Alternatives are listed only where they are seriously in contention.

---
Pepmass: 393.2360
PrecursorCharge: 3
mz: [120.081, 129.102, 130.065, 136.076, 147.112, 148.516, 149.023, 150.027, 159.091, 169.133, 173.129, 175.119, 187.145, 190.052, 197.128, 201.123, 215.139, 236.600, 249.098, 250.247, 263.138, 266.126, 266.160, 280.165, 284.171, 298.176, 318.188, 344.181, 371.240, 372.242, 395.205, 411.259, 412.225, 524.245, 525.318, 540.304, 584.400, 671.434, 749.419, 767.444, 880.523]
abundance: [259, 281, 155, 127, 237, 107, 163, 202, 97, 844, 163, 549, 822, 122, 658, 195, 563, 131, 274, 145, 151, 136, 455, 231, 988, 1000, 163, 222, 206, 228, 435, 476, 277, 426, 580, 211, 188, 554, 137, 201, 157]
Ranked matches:
#1 PVTLEIIQHK, probability 99%
Modified residues: none; Calculated mass: 1176.6867 Da; Precursor mass error: -0.4 ppm; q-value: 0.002; Organism: Trichoplusia ni; Neutral mass: 1176.686 Da; Stretches of unproven order: P1-V2
Fragment assignments: [(129.10, "y1-H2O"), (147.11, "y1"), (169.13, "a2"), (173.13, "internal-VT-CO"), (187.15, "internal-TL-CO"), (197.13, "b2"), (201.12, "internal-VT"), (215.14, "internal-TL"), (266.13, "internal-QH"), (266.16, "y2-H2O"), (280.17, "b3-H2O"), (284.17, "y2"), (298.18, "b3"), (344.18, "internal-TLE"), (395.21, "y3-NH3"), (411.26, "b4"), (412.23, "y3"), (525.32, "y4"), (540.30, "b5"), (767.44, "y6"), (880.52, "y7")]

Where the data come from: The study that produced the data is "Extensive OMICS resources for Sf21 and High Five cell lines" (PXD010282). Species listed for the study: Spodoptera frugiperda and Trichoplusia ni. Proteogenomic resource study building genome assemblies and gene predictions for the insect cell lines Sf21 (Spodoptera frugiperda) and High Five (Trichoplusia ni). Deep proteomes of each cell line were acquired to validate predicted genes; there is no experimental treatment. Sample details: strain: High Five; material: cells; extract: tryptic peptides, high pH reversed-phase prefractionated; method: MaxQuant Andromeda peak list, HCD FTMS. The proteins underwent trypsin digestion. Peaks come from MaxQuant's processed lists, in which most multiply charged fragments are given as 1+.